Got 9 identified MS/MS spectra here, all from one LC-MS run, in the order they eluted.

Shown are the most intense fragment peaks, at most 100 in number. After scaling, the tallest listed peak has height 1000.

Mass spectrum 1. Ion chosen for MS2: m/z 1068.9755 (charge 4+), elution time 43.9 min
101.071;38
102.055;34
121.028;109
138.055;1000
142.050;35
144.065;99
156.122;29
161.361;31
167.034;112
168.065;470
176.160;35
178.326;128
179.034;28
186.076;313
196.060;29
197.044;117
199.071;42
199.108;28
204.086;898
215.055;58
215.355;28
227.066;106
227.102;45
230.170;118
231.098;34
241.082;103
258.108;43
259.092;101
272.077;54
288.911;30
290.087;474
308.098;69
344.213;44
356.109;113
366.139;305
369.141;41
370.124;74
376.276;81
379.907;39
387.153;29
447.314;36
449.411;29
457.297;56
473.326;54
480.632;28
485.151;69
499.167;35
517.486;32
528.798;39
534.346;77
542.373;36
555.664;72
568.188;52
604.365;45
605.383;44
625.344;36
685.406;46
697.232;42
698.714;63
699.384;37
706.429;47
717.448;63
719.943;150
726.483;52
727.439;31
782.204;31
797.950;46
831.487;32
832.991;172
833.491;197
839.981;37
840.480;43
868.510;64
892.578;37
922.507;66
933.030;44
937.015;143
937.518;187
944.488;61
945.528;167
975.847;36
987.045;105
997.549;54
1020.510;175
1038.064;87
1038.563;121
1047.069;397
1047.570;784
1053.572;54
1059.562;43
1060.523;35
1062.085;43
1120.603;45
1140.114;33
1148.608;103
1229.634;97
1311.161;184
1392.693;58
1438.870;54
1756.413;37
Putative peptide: [TMT6plex]-NLFLNHSETASAK[TMT6plex], glycosylated (about 2383 Da of glycan, composition uncertain) (prob. 90%)
Peak identities:
y(1) 376.28
y(2) 447.31
y(3) 534.35
y(4) 605.38
y(5) 706.43
y(7) 922.51
y(8) 1059.56
b(1) 344.21
b(2) 457.30
b(3) 604.37
b(4) 717.45
b(5) 831.49
b(7)-NH3 1038.56
ox HexNAc fragment 138.06
ox HexNAc fragment 144.07
ox HexNAc-2H2O 168.07
ox HexNAc-H2O 186.08
ox HexNAc 204.09
ox NeuGc-H2O 290.09
ox NeuGc 308.10
ox HexHexNAc 366.14
Y0++ 945.53
Y1++ 1047.07
Y2++ 1148.61
Y3++ 1229.63
internal ET 231.10
Imm-E 102.06
intact tag 230.17
Y1++ isotope 1047.57

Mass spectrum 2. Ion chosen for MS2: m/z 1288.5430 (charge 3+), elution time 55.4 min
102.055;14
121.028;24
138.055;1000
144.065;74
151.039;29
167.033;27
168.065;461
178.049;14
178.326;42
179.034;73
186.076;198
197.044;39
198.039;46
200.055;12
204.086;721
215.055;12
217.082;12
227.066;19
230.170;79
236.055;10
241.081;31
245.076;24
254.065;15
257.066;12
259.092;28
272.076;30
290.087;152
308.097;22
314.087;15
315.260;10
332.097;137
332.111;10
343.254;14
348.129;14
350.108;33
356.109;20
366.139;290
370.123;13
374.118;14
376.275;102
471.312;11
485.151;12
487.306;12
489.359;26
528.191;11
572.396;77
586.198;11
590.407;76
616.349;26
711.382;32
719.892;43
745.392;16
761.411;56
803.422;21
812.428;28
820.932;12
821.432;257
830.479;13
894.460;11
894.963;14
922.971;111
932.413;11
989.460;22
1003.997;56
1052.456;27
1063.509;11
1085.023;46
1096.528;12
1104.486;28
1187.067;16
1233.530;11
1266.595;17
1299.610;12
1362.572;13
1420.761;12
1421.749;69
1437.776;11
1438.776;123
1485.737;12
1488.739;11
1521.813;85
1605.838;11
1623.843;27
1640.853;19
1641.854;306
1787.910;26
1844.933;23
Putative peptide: [TMT6plex]-LGAC[Methylthio]N[Glycan:HexNAc5Hex4Fuc1NeuGc2]DTLK[TMT6plex] isolated at M+1 (prob. 90%)
Peak identities:
y(1) 376.28
y(2) 489.36
y(3) 590.41
y(8) 1096.53
b(1) 343.25
b(3) 471.31
b(8) 1063.51
y(3)-H2O 572.40
b(7)-H2O 932.41
a(1) 315.26
ox HexNAc fragment 138.06
ox HexNAc fragment 144.07
ox HexNAc-2H2O 168.07
ox HexNAc-H2O 186.08
ox HexNAc 204.09
ox NeuGc-H2O 290.09
ox NeuGc 308.10
ox HexHexNAc 366.14
ox Hex2HexNAc 528.19
Y0++ 719.89
Y1++ 821.43
Y1+Fuc++ 894.46
Y2++ 922.97
Y3++ 1004.00
Y4++ 1085.02
Y0 1438.78
Y1 1641.85
Y1+Fuc 1787.91
Y2 1844.93
internal DT 217.08
intact tag 230.17
Y1+Fuc++ isotope 894.96

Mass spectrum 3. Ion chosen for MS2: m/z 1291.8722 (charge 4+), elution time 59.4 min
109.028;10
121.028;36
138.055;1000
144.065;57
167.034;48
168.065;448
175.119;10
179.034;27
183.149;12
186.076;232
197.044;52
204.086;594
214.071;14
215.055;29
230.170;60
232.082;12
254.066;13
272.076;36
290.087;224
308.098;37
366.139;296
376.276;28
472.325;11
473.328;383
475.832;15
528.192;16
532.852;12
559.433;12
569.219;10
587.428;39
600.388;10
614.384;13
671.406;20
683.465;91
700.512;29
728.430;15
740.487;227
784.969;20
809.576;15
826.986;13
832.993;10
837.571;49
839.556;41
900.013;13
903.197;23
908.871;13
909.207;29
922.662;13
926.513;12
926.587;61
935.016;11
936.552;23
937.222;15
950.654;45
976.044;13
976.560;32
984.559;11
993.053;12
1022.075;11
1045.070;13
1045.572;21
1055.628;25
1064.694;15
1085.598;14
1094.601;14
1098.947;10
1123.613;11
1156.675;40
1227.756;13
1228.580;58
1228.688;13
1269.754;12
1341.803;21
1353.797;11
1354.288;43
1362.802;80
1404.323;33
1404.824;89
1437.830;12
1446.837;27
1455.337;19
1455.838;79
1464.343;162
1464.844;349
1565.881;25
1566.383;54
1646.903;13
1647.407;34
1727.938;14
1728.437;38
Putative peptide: [TMT6plex]-K[TMT6plex]LHINYNN[Glycan:HexNAc5Hex5NeuGc2]LTESVGPLPK[TMT6plex] (prob. 90%)
Peak identities:
y(1) 376.28
y(2) 473.33
y(4) 683.47
y(5) 740.49
y(6) 839.56
y(7) 926.59
y(8) 1055.63
y(9) 1156.68
y(10) 1269.75
b(1) 587.43
b(2) 700.51
b(3) 837.57
b(4) 950.65
b(4)++ 475.83
b(5) 1064.69
b(5)++ 532.85
b(6) 1227.76
b(6)++ 614.38
b(7) 1341.80
b(7)++ 671.41
b(8) 1455.84
b(8)++ 728.43
b(9)++ 784.97
b(11)++ 900.01
b(8)-H2O 1437.83
b(10)-NH3++ 826.99
b(12)-NH3++ 935.02
b(13)-NH3++ 984.56
a(1) 559.43
a(3) 809.58
a(4) 922.66
ox HexNAc fragment 138.06
ox HexNAc fragment 144.07
ox HexNAc-2H2O 168.07
ox HexNAc-H2O 186.08
ox HexNAc 204.09
ox NeuGc-H2O 290.09
ox NeuGc 308.10
ox HexHexNAc 366.14
ox Hex2HexNAc 528.19
Y0+++ 908.87
Y1+++ 976.56
Y0++ 1362.80
Y1++ 1464.34
Y2++ 1565.88
Y3++ 1646.90
Y4++ 1727.94
intact tag 230.17
Y0+++ isotope 909.21
Y1++ isotope 1464.84
Y2++ isotope 1566.38
Y3++ isotope 1647.41
Y4++ isotope 1728.44

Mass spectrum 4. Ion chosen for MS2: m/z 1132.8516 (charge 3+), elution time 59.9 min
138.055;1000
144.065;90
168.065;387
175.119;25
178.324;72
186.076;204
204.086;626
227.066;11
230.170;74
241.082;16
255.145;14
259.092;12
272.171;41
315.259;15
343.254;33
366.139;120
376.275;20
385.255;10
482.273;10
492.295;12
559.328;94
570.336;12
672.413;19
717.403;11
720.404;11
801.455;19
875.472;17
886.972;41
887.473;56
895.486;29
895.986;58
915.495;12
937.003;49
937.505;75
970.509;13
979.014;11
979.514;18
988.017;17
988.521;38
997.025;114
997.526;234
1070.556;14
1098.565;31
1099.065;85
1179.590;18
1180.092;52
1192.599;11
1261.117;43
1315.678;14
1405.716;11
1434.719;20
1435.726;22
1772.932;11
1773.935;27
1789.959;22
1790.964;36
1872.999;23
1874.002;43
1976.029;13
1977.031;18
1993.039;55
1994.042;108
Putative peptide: [TMT6plex]-ITDIENGTFANIPR carrying about 1607 Da of N-glycan of unsettled composition (prob. 90%)
Peak identities:
y(1) 175.12
y(2) 272.17
y(3) 385.26
y(5) 570.34
y(6) 717.40
y(8) 875.47
b(1) 343.25
b(3) 559.33
b(4) 672.41
b(5) 801.46
b(6) 915.50
b(11) 1405.72
y(2)-NH3 255.15
y(4)-NH3 482.27
a(1) 315.26
ox HexNAc fragment 138.06
ox HexNAc fragment 144.07
ox HexNAc-2H2O 168.07
ox HexNAc-H2O 186.08
ox HexNAc 204.09
ox HexHexNAc 366.14
Y0++ 895.49
Y1++ 997.03
Y2++ 1098.57
Y3++ 1179.59
Y0 1789.96
Y1 1993.04
intact tag 230.17
Y0++ isotope 895.99
Y1++ isotope 997.53
Y0 isotope 1790.96
Y1 isotope 1994.04

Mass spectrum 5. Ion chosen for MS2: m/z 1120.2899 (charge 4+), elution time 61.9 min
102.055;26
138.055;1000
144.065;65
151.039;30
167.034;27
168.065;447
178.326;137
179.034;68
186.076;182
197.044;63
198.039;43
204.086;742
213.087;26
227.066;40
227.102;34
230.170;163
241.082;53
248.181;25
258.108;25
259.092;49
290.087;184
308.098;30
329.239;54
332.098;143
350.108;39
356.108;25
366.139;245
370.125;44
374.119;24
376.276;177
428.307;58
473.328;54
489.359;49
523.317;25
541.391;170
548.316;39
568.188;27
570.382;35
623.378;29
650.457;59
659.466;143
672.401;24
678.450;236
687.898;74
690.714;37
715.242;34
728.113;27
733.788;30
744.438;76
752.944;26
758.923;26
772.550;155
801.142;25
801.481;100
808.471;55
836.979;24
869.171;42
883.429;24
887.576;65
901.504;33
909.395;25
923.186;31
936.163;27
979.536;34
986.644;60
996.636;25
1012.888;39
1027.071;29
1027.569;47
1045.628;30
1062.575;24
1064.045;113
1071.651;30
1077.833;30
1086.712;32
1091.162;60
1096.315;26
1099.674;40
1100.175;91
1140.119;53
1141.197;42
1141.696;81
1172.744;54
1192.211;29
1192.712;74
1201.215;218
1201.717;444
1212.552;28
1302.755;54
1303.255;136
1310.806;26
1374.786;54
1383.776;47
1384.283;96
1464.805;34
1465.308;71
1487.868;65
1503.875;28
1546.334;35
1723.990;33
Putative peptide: [TMT6plex]-VVLHPN[Glycan:HexNAc5Hex4NeuGc2]HSVVDIGLIK[TMT6plex] isolated at M+2 (prob. 90%)
Peak identities:
y(1) 376.28
y(2) 489.36
y(4) 659.47
y(5) 772.55
y(6) 887.58
y(7) 986.64
y(9) 1172.74
b(1) 329.24
b(2) 428.31
b(3) 541.39
b(4) 678.45
y(12)-NH3 1503.88
b(8)-H2O++ 548.32
a(4) 650.46
ox HexNAc fragment 138.06
ox HexNAc fragment 144.07
ox HexNAc-2H2O 168.07
ox HexNAc-H2O 186.08
ox HexNAc 204.09
ox NeuGc-H2O 290.09
ox NeuGc 308.10
ox HexHexNAc 366.14
Y1+++ 801.14
Y0++ 1099.67
Y1++ 1201.22
Y2++ 1302.76
Y3++ 1383.78
Y4++ 1464.81
intact tag 230.17
Y1+++ isotope 801.48
Y0++ isotope 1100.18
Y1++ isotope 1201.72
Y2++ isotope 1303.26
Y3++ isotope 1384.28
Y4++ isotope 1465.31

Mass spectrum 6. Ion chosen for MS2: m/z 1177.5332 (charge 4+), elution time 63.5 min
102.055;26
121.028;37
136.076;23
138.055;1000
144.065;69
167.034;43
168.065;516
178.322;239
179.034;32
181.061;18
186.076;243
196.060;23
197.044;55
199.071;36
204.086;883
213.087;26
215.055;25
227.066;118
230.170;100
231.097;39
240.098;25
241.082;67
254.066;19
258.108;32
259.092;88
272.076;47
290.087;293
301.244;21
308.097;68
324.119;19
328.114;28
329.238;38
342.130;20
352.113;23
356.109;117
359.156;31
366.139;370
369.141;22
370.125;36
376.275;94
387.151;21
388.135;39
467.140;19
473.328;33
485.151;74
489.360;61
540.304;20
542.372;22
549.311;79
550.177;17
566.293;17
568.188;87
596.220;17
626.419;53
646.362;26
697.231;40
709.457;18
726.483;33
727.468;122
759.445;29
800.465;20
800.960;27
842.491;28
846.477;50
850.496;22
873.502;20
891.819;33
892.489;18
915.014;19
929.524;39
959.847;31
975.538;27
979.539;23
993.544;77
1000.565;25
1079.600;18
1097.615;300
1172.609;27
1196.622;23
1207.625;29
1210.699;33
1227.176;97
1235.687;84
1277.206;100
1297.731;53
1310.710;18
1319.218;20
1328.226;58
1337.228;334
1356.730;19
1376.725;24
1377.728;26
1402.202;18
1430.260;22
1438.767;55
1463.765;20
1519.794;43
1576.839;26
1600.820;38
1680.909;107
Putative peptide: [TMT6plex]-VN[Glycan:HexNAc4Hex5NeuGc2]LSFPSAQSLPASDTHLK[TMT6plex] (prob. 90%)
Peak identities:
y(1) 376.28
y(2) 489.36
y(3) 626.42
y(4) 727.47
y(5) 842.49
y(6) 929.52
y(7) 1000.57
y(8) 1097.62
y(8)++ 549.31
y(9) 1210.70
y(10) 1297.73
y(14) 1680.91
b(1) 329.24
y(4)-H2O 709.46
y(8)-H2O 1079.60
y(8)-H2O++ 540.30
b(11)-NH3 1356.73
a(1) 301.24
ox HexNAc fragment 138.06
ox HexNAc fragment 144.07
ox HexNAc-2H2O 168.07
ox HexNAc-H2O 186.08
ox HexNAc 204.09
ox NeuGc-H2O 290.09
ox NeuGc 308.10
ox HexHexNAc 366.14
Y1+++ 891.82
Y0++ 1235.69
Y1++ 1337.23
Y2++ 1438.77
Y3++ 1519.79
Y4++ 1600.82
intact tag 230.17

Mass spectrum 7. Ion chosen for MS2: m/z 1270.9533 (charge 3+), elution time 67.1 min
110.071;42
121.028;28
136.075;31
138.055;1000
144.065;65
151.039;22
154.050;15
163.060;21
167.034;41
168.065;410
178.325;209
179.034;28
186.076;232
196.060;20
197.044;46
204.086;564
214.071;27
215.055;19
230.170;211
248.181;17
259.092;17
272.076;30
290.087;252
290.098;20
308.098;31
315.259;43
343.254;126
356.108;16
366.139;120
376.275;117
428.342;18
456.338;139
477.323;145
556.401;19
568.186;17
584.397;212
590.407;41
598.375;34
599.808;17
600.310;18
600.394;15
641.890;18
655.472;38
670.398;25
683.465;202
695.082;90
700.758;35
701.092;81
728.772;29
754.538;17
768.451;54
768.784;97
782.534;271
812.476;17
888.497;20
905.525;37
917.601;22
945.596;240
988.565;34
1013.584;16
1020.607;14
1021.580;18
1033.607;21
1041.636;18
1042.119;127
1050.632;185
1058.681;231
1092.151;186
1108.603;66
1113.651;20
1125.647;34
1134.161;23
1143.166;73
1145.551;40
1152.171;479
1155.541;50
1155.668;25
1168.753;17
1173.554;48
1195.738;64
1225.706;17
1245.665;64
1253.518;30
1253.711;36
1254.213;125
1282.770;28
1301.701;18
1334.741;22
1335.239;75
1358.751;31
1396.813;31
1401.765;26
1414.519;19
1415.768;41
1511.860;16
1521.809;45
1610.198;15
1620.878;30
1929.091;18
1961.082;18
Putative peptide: [TMT6plex]-LLQVVYLHSNNITK[TMT6plex], glycosylated (about 1711 Da of glycan, composition uncertain) (prob. 90%)
Peak identities:
y(1) 376.28
y(2) 477.32
y(3) 590.41
y(6) 905.53
y(8) 1155.67
b(1) 343.25
b(2) 456.34
b(3) 584.40
b(4) 683.47
b(5) 782.53
b(6) 945.60
b(7) 1058.68
b(8) 1195.74
b(8)++ 598.38
b(9) 1282.77
b(9)++ 641.89
b(10) 1396.81
b(12)++ 812.48
y(6)-NH3 888.50
y(9)-NH3 1301.70
a(1) 315.26
a(2) 428.34
a(3) 556.40
a(4) 655.47
a(5) 754.54
a(6) 917.60
ox HexNAc fragment 138.06
ox HexNAc fragment 144.07
ox HexNAc-2H2O 168.07
ox HexNAc-H2O 186.08
ox HexNAc 204.09
ox HexHexNAc 366.14
Y0+++ 700.76
Y1+++ 768.45
Y0++ 1050.63
Y1++ 1152.17
Y2++ 1253.71
Y3++ 1334.74
Y4++ 1415.77
Imm-H 110.07
Imm-Y 136.08
intact tag 230.17
Y0+++ isotope 701.09
Y1+++ isotope 768.78

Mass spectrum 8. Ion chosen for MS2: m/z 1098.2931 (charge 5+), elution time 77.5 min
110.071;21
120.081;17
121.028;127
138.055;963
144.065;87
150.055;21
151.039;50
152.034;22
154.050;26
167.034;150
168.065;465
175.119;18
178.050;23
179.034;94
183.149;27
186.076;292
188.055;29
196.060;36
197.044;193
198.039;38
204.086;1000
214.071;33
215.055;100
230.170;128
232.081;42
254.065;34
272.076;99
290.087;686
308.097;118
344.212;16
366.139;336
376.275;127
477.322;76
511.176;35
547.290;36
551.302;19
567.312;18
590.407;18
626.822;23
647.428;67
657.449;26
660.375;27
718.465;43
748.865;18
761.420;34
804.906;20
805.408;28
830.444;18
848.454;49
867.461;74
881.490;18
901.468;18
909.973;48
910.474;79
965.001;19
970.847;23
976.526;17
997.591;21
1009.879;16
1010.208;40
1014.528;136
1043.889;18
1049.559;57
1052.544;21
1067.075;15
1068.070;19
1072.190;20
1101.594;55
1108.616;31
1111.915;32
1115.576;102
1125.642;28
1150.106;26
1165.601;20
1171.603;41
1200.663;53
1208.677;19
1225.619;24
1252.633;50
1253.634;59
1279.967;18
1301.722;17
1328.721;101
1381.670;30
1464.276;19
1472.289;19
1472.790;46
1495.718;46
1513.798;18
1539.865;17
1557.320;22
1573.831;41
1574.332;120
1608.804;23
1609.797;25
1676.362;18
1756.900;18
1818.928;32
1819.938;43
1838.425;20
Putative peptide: [TMT6plex]-N[Glycan:HexNAc4Hex5NeuGc3]LTSPVGVQPILNEHTFC[Methylthio]AGLTK[TMT6plex] (prob. 90%)
Peak identities:
y(1) 376.28
y(2) 477.32
y(3) 590.41
y(4) 647.43
y(5) 718.47
y(6) 867.46
y(7) 1014.53
y(8) 1115.58
y(9) 1252.63
y(9)++ 626.82
y(10) 1381.67
y(11) 1495.72
y(12) 1608.80
y(12)++ 804.91
y(14) 1818.93
y(14)++ 909.97
y(19)++ 1150.11
b(1) 344.21
b(8) 997.59
b(9) 1125.64
y(14)-NH3++ 901.47
y(15)-H2O++ 965.00
b(7)-NH3 881.49
b(9)-NH3 1108.62
b(21)-NH3++ 1225.62
ox HexNAc fragment 138.06
ox HexNAc fragment 144.07
ox HexNAc-2H2O 168.07
ox HexNAc-H2O 186.08
ox HexNAc 204.09
ox NeuGc-H2O 290.09
ox NeuGc 308.10
ox HexHexNAc 366.14
Y1+++ 1049.56
Y0++ 1472.29
Y1++ 1573.83
internal PILNE 567.31
Imm-H 110.07
Imm-F 120.08
intact tag 230.17
y(12)++ isotope 805.41
y(14)++ isotope 910.47
y(9) isotope 1253.63
Y0++ isotope 1472.79
Y1++ isotope 1574.33
y(12) isotope 1609.80
y(14) isotope 1819.94

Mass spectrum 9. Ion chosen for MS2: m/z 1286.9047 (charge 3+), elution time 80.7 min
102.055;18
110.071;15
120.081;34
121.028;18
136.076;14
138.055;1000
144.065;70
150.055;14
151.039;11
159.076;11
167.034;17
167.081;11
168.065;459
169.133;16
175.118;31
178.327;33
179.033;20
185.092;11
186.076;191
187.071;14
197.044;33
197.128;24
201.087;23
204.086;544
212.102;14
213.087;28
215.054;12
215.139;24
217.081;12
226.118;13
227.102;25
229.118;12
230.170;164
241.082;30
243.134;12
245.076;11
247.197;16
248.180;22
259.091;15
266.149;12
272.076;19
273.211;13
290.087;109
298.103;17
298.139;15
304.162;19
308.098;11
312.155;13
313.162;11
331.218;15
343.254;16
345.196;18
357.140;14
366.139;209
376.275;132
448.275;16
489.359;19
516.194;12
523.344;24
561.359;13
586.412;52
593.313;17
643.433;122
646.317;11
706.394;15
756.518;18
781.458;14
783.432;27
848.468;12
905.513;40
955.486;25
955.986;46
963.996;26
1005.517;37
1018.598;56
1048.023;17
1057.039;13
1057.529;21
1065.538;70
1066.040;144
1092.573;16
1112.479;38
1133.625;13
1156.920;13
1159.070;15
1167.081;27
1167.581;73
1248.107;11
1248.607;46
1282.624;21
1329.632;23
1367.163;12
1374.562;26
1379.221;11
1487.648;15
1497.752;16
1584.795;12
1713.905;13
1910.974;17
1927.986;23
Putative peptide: [TMT6plex]-NSTLC[Methylthio]DLC[Methylthio]IGPLK[TMT6plex], glycosylated (about 1931 Da of glycan, composition uncertain), taking the precursor as the M+1 isotope peak (prob. 90%)
Peak identities:
y(1) 376.28
y(2) 489.36
y(3) 586.41
y(4) 643.43
y(5) 756.52
y(6) 905.51
y(7) 1018.60
y(8) 1133.63
y(9) 1282.62
ox HexNAc fragment 138.06
ox HexNAc fragment 144.07
ox HexNAc-2H2O 168.07
ox HexNAc-H2O 186.08
ox HexNAc 204.09
ox HexHexNAc 366.14
Y0++ 964.00
Y1++ 1065.54
Y2++ 1167.08
Y3++ 1248.11
internal TL-H2O 197.13
internal TL 215.14
internal DL 229.12
intact tag 230.17
Y1++ isotope 1066.04
Y2++ isotope 1167.58

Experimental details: The biological material was derived from Mus musculus. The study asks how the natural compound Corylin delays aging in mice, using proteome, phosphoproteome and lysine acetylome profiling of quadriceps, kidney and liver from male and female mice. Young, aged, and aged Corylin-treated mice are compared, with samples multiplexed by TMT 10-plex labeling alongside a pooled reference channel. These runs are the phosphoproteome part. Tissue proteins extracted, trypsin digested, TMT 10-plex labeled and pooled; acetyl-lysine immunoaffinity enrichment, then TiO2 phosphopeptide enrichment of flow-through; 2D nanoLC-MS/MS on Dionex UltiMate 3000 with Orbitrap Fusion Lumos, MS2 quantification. Experimental condition: strain: C57BL/6J; material: quadriceps muscle; extract: TiO2 phosphopeptide enrichment (acetyl-lysine flow-through); sex: female; mixed groups: young, aged, aged + Corylin, pooled reference. Digested with trypsin. Mass spectrometer used: Orbitrap Fusion Lumos.